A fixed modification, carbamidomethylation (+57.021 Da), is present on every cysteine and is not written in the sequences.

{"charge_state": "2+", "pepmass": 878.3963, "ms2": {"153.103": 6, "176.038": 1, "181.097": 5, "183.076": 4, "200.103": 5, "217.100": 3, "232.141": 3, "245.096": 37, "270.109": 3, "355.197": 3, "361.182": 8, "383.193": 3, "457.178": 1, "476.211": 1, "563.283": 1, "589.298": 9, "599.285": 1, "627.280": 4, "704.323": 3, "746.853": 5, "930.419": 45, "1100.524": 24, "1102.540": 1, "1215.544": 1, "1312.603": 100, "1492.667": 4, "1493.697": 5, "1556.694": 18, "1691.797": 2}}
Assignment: AQPM(+15.99)PDGLPEDIDEGR, probability 0.99
Modifications: oxidation on M4
Elemental formula: C72H114N20O29S
Calculated mass: 1754.7781 Da
Mass error: -0.0 ppm
Explained intensity: 89%
Backbone bonds with an ion: 10 of 15
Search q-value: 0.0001
Stretches of unproven order: A1-Q2, P3-M4, G7-L8, P9-E10, G15-R16
Assignments: 232.14 is y2, 361.18 is y3, 476.21 is y4, 589.30 is y5, 704.32 is y6, 930.42 is y8, 1100.52 is y10, 1215.54 is y11, 1312.60 is y12, 1556.69 is y14, 200.10 is b2, 183.08 is b2-NH3, 217.10 is PM(+15.99)-CO internal, 245.10 is PM(+15.99) internal, 270.11 is PDG internal, 383.19 is PDGL internal, 457.18 is PM(+15.99)PD internal, 627.28 is PM(+15.99)PDGL internal

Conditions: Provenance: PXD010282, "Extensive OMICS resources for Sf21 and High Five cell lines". The study's record names Spodoptera frugiperda and Trichoplusia ni. The sample: strain: High Five; material: cells; extract: tryptic peptides, high pH reversed-phase prefractionated; method: MaxQuant Andromeda peak list, HCD FTMS. Proteins were cut into peptides with trypsin. Multiply charged fragments may be listed at their singly charged m/z, since the data were charge-deconvoluted.